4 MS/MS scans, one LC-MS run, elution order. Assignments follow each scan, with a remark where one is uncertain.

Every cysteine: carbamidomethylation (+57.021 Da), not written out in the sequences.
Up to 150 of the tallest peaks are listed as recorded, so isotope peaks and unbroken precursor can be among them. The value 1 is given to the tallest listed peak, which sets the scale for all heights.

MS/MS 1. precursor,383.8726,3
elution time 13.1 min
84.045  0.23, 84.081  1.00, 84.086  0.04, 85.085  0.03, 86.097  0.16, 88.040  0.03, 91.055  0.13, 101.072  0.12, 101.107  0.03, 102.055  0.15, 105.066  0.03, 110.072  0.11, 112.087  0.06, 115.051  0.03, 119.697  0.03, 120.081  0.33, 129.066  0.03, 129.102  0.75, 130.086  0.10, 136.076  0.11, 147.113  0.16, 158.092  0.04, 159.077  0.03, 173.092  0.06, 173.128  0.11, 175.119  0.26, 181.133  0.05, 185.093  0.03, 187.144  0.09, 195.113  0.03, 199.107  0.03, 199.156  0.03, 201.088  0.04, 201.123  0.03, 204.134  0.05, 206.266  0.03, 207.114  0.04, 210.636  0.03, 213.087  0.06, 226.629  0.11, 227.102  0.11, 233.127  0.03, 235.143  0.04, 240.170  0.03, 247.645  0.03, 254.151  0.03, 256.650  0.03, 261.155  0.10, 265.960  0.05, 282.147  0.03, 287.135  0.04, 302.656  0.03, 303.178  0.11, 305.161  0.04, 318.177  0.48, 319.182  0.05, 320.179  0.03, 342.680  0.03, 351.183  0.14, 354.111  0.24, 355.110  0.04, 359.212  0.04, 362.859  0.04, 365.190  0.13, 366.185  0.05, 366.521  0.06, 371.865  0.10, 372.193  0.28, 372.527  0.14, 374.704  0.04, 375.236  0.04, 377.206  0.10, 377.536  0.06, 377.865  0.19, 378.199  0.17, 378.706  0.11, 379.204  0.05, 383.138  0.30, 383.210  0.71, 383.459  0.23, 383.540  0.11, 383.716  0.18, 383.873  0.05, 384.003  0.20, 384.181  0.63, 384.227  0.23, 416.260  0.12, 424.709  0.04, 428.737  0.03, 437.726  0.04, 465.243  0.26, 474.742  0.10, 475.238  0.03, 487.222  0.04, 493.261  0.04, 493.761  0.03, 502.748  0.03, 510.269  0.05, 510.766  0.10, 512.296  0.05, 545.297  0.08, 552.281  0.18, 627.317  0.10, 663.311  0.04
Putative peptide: KKPDQSFGGGK picked at isotope +1
Conf.: secure
Also possible: nothing close
PTMs: none
Formula: C50H81N15O16
Calculated mass: 1147.5986 Da
Matched intensity: 39%
Bonds covered: 8 of 10
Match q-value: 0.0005
Neutral mass: 1148.596 Da (M+1 peak)
Peak annotations: imm. K-17 (84.081), b2(2+) (129.102), y4 (318.177), imm. F (120.081), y5 (465.243), imm. Q-17 (84.045), precursor-17(3+) (377.865), y6 (552.281), precursor-17(3+) 13C (378.199), y1 (147.113), imm. Q (101.072), precursor(3+) (383.540), b4-17(2+) (226.629), y1-17 (130.086), y3 (261.155), precursor(3+) 13C (383.873), y4 13C (319.182), y2 (204.134), y7-17 (663.311), b4(2+) (235.143), b2-17 (240.170), imm. D (88.040), imm. K-17 13C (85.085), y5(2+) (233.127), a1 (101.107)

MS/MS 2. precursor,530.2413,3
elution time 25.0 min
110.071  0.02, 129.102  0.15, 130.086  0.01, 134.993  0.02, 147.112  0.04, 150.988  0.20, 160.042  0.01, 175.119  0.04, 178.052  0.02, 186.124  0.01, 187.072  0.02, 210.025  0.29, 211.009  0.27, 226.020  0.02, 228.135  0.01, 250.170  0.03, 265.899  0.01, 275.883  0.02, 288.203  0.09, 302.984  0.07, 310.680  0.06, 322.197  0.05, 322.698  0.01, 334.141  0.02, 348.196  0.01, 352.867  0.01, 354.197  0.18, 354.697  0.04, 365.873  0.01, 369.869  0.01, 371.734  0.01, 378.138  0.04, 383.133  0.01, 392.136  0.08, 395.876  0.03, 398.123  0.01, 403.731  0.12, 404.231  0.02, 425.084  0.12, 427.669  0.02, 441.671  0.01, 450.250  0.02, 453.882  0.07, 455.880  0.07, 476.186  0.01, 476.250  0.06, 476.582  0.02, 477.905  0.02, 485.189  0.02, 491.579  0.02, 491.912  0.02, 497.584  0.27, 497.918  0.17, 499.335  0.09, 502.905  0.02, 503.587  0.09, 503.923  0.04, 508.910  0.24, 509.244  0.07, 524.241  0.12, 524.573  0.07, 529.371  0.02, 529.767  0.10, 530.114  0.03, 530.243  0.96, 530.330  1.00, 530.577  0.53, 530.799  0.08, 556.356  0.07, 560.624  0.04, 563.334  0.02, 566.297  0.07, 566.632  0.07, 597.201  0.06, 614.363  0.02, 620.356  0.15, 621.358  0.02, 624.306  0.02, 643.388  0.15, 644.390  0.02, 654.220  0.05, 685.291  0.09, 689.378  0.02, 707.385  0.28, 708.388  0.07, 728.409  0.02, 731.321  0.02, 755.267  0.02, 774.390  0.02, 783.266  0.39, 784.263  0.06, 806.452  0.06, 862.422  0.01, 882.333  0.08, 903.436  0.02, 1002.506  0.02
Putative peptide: SRS(+79.97)GEGEVSGLM(+15.99)RK
Conf.: favoured
Also possible: S(+79.97)RSGEGEVSGLM(+15.99)RK, outside chance
The peaks do not settle the modification site.
Neutral mass: 1587.702 Da
Peak annotations for the first candidate: precursor(3+) (530.243), precursor(3+) 13C (530.577), b7 (783.266), y6 (707.385), precursor-98(3+) (497.584), precursor-64(3+) (508.910), y6(2+) (354.197), precursor-98(3+) 13C (497.918), y6-64 (643.388), y5 (620.356), y1-18 (129.102), y7(2+) (403.731), precursor-18(3+) (524.241), b7-98 (685.291), y4-64 (499.335), b8 (882.333), b7(2+) (392.136), y5-64 (556.356), precursor-18(3+) 13C (524.573), precursor-64(3+) 13C (509.244), y6 13C (708.388), b7 13C (784.263), y5(2+) (310.680), y7 (806.452), b5 (597.201), y6-64(2+) (322.197), b6 (654.220), y6(2+) 13C (354.697), y1 (147.112), y7(2+) 13C (404.231), y5 13C (621.358), y3 (450.250), y12-98(2+) (624.306), a7 (755.267), int. GE (187.072), y6-64 13C (644.390), b9(2+) (485.189), y4 (563.334), y6-18 (689.378), y1-17 (130.086), b9-18(2+) (476.186), y6-64(2+) 13C (322.698), b8(2+) (441.671), y7-64(2+) (371.734), b7-18(2+) (383.133)

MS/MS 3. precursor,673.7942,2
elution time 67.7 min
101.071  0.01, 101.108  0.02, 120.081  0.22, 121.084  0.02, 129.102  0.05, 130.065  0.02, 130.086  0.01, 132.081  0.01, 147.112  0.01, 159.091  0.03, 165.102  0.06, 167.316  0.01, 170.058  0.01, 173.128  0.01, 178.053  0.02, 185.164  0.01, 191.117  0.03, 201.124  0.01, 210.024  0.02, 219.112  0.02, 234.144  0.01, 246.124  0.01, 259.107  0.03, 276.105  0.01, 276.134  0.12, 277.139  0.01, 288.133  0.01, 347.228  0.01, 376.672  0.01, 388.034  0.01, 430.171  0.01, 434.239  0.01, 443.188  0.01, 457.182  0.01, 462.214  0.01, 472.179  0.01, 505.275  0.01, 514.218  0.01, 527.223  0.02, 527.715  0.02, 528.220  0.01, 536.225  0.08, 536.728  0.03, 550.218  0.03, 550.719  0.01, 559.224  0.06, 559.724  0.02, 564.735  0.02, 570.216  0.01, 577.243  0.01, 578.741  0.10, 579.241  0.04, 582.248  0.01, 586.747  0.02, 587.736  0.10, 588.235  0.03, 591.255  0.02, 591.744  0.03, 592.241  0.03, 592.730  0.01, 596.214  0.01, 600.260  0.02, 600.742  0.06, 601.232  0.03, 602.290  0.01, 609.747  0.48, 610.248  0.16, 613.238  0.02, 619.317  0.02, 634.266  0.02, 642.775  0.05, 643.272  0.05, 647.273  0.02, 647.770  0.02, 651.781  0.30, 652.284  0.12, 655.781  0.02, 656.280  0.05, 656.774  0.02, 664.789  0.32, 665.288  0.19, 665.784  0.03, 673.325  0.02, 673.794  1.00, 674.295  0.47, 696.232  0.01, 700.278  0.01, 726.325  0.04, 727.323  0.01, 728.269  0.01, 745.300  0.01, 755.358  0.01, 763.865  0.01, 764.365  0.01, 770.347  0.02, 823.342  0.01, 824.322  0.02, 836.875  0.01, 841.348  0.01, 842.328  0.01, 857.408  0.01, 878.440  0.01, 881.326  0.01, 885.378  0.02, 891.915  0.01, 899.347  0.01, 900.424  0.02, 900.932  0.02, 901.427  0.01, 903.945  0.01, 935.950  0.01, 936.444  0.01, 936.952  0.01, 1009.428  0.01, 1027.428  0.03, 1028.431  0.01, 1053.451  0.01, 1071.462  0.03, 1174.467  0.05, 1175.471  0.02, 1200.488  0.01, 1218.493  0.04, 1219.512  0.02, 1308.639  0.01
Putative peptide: unknown
Neutral mass: 1345.574 Da

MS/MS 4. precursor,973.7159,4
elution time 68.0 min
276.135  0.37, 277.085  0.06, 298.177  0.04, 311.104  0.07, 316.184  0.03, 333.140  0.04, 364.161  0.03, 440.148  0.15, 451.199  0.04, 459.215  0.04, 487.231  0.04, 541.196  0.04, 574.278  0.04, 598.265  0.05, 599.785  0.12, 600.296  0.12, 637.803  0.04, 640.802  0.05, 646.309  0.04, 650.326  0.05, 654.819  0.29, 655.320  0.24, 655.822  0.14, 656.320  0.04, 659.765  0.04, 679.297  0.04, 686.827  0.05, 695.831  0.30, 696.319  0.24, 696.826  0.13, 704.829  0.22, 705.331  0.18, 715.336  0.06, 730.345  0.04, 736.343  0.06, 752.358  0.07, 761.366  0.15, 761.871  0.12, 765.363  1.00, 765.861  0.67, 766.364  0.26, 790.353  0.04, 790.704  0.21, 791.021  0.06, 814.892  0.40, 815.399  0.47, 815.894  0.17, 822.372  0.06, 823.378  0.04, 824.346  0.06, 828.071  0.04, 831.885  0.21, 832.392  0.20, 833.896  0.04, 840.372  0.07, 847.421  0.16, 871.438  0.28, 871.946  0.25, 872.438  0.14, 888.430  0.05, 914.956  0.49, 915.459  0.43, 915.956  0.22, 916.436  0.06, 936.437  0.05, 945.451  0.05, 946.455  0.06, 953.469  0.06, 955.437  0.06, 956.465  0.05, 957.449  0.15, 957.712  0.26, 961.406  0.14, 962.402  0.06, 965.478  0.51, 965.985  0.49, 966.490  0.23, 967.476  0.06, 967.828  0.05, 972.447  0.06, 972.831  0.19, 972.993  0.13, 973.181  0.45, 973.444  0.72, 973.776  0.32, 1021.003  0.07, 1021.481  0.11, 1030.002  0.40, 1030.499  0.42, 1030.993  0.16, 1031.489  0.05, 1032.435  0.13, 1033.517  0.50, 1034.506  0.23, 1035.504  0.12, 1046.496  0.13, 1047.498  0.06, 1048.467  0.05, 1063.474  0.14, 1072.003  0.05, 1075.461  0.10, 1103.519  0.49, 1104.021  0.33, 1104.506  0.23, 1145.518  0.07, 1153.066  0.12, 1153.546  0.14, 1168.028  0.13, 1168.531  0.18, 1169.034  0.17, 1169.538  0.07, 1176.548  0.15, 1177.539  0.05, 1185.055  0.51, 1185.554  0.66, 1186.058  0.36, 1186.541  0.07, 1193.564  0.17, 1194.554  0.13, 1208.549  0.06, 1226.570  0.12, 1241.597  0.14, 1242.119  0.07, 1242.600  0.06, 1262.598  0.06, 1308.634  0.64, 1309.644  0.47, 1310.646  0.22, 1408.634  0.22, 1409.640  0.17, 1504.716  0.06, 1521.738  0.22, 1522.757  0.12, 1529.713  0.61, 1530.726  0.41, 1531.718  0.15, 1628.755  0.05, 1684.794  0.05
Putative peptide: TLTEEKENTFSQIYM(+15.99)ETSLVPSSIIAHNCVSCGK picked at isotope +2
Conf.: secure
Also possible: nothing close
PTMs: oxidation on M15
Formula: C165H265N43O59S3
Calculated mass: 3888.8220 Da
Matched intensity: 60%
Bonds covered: 22 of 33
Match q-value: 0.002
Neutral mass: 3890.834 Da (M+2 peak)
Peak annotations: y14(2+) (765.363), y14(2+) 13C (765.861), y21(2+) 13C (1185.554), y14 (1529.713), y21(2+) (1185.055), y18(2+) (965.478), y18(2+) 13C (965.985), y17(2+) (914.956), y20(2+) (1103.519), y15(2+) 13C (815.399), y17(2+) 13C (915.459), y19(2+) 13C (1030.499), y14 13C (1530.726), y15(2+) (814.892), y19(2+) (1030.002), y21(2+) 13C2 (1186.058), y20(2+) 13C (1104.021), b12-18(2+) (695.831), y16(2+) (871.438), y14(2+) 13C2 (766.364), y16(2+) 13C (871.946), b12-17(2+) (696.319), y18(2+) 13C2 (966.490), y17(2+) 13C2 (915.956), b13 (1521.738), b12 (1408.634), b12(2+) (704.829), b12(2+) 13C (705.331), b12 13C (1409.640), y15(2+) 13C2 (815.894), b10 (1193.564), y19(2+) 13C2 (1030.993), b13(2+) (761.366), y14 13C2 (1531.718), int. YM(+15.99)E (440.148), b10-17 (1176.548), y22(2+) (1241.597), y28(3+) (1063.474), y8 (961.406), b12-17(2+) 13C (696.826), y9 (1032.435), b9 (1046.496), b13(2+) 13C (761.871), y19-17(2+) (1021.481), int. YM(+15.99) (311.104), y19-18(2+) (1021.003), y10 (1145.518), b13-18(2+) (752.358), y8 13C (962.402), y7 (824.346), int. M(+15.99)E (277.085), b15(2+) (916.436), b9 13C (1047.498), b13-17 (1504.716), b8 13C (946.455), b11-18 (1262.598), y15 (1628.755), y19(2+) 13C3 (1031.489), y18-18(2+) (956.465), b11(2+) (640.802), b14 (1684.794), b8 (945.451), y4 (451.199), b14-18(2+) (833.896), y21(3+) (790.353), y22(3+) (828.071), b5 (574.278), int. YM(+15.99)ET (541.196), b3-18 (298.177), b3 (316.184), y3 (364.161)

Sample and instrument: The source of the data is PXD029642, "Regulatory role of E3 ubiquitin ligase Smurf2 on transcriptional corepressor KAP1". Material from Homo sapiens was analysed. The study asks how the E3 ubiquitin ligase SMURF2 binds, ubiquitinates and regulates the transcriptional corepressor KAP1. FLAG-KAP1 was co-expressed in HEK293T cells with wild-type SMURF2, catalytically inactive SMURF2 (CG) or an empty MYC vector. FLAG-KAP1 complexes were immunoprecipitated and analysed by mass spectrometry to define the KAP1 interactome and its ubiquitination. Recorded for this sample: strain: HEK293T; material: cells; genotype: FLAG-KAP1 overexpression. The sample was digested using trypsin. Fragment spectra were generated by HCD and measured on Q Exactive.